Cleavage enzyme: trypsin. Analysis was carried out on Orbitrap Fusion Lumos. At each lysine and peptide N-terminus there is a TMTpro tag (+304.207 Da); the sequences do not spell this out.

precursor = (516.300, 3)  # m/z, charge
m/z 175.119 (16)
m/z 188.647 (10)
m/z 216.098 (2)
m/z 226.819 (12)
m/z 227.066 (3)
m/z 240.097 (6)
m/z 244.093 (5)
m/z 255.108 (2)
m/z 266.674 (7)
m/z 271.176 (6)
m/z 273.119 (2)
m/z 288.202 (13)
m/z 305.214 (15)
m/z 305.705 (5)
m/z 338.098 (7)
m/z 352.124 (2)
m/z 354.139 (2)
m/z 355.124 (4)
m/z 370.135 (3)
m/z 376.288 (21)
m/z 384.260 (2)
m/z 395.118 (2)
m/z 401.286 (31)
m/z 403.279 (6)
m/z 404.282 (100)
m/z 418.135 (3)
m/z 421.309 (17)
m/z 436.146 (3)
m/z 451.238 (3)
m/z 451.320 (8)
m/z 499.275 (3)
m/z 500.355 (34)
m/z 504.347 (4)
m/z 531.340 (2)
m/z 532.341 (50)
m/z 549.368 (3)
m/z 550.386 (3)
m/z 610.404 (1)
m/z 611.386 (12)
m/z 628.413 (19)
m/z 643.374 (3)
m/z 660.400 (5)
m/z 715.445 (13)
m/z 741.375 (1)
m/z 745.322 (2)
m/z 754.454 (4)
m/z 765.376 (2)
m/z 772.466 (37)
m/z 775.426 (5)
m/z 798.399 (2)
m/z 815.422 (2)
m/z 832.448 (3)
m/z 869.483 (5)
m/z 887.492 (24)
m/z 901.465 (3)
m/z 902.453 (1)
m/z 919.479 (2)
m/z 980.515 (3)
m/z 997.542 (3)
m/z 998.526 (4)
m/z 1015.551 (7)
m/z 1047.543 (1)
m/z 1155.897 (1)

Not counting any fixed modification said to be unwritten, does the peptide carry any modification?
Nope.

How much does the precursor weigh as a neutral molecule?
M = (m/z − 1.00728) × 3 = 1545.878 Da.

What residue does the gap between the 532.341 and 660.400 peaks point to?
The difference is 128.059, which corresponds to glutamine (Q), residue mass 128.059.

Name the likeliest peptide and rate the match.
* VQQDGSQVLLR (99%)

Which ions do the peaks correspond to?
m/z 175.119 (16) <y1>
m/z 188.647 (10) <none>
m/z 216.098 (2) <int(SQ)>
m/z 226.819 (12) <none>
m/z 227.066 (3) <none>
m/z 240.097 (6) <none>
m/z 244.093 (5) <int(QD)>
m/z 255.108 (2) <int(GSQ-18)>
m/z 266.674 (7) <none>
m/z 271.176 (6) <y2-17>
m/z 273.119 (2) <int(GSQ)>
m/z 288.202 (13) <y2>
m/z 305.214 (15) <cleaved tag>
m/z 305.705 (5) <none>
m/z 338.098 (7) <none>
m/z 352.124 (2) <none>
m/z 354.139 (2) <none>
m/z 355.124 (4) <none>
m/z 370.135 (3) <none>
m/z 376.288 (21) <a1>
m/z 384.260 (2) <y3-17>
m/z 395.118 (2) <none>
m/z 401.286 (31) <y3>
m/z 403.279 (6) <none>
m/z 404.282 (100) <b1>
m/z 418.135 (3) <none>
m/z 421.309 (17) <none>
m/z 436.146 (3) <none>
m/z 451.238 (3) <none>
m/z 451.320 (8) <none>
m/z 499.275 (3) <y9-18^2>
m/z 500.355 (34) <y4>
m/z 504.347 (4) <a2>
m/z 531.340 (2) <none>
m/z 532.341 (50) <b2>
m/z 549.368 (3) <none>
m/z 550.386 (3) <none>
m/z 610.404 (1) <none>
m/z 611.386 (12) <y5-17>
m/z 628.413 (19) <y5>
m/z 643.374 (3) <b3-17>
m/z 660.400 (5) <b3>
m/z 715.445 (13) <y6>
m/z 741.375 (1) <none>
m/z 745.322 (2) <none>
m/z 754.454 (4) <y7-18>
m/z 765.376 (2) <none>
m/z 772.466 (37) <y7>
m/z 775.426 (5) <b4>
m/z 798.399 (2) <none>
m/z 815.422 (2) <b5-17>
m/z 832.448 (3) <b5>
m/z 869.483 (5) <y8-18>
m/z 887.492 (24) <y8>
m/z 901.465 (3) <b6-18>
m/z 902.453 (1) <b6-17>
m/z 919.479 (2) <b6>
m/z 980.515 (3) <none>
m/z 997.542 (3) <y9-18>
m/z 998.526 (4) <y9-17>
m/z 1015.551 (7) <y9>
m/z 1047.543 (1) <b7>
m/z 1155.897 (1) <none>

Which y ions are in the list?
y1, y2, y3, y4, y5, y6, y7, y8 and y9.

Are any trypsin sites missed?
No, none.

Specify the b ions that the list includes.
b1, b2, b3, b4, b5, b6 and b7.